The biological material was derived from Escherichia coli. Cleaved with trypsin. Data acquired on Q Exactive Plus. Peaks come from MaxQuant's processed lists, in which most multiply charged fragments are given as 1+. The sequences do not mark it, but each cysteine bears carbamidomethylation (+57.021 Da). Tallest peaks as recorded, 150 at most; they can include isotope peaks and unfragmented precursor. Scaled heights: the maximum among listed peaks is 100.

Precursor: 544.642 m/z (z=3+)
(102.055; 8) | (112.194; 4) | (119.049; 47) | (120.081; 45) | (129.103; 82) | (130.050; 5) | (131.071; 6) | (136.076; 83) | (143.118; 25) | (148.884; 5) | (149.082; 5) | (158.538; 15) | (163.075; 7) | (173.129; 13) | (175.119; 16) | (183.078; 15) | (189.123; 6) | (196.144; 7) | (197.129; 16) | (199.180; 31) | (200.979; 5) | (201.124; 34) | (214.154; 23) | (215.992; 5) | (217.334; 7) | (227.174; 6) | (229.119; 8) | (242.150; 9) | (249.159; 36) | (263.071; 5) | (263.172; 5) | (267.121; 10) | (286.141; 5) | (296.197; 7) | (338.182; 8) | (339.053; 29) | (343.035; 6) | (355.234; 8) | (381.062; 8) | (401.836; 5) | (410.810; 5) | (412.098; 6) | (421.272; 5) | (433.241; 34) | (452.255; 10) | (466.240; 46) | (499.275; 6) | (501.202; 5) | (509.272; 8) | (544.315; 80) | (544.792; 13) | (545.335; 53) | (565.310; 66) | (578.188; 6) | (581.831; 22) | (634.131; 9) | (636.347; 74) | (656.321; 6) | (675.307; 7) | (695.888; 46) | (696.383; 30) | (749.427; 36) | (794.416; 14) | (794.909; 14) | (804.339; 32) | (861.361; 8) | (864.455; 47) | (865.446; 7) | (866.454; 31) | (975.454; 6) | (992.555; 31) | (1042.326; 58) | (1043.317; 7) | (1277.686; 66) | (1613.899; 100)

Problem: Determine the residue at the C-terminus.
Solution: That is arginine (R).

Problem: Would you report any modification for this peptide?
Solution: None.

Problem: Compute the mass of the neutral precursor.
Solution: In daltons, 1630.904, from (m/z − 1.00728) × 3.

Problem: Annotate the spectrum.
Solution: 175.119: y1; 338.182: y2; 466.240: y3; 565.310: y4; 636.347: y5; 749.427: y6; 864.455: y7; 992.555: y8; 581.831: y10²⁺; 1277.686: y11; 695.888: y12²⁺; 242.150: b2; 355.234: b3; 452.255: b4-H2O; 509.272: b5-H2O; 433.241: b8-H2O²⁺; 214.154: a2; 199.180: LI-CO internal; 201.124: ID-CO internal; 227.174: LI internal; 229.119: ID internal; 286.141: IDG internal; 136.076: imm(Y)

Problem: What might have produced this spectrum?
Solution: QLIDGIKDLAVQYR (high, 99%)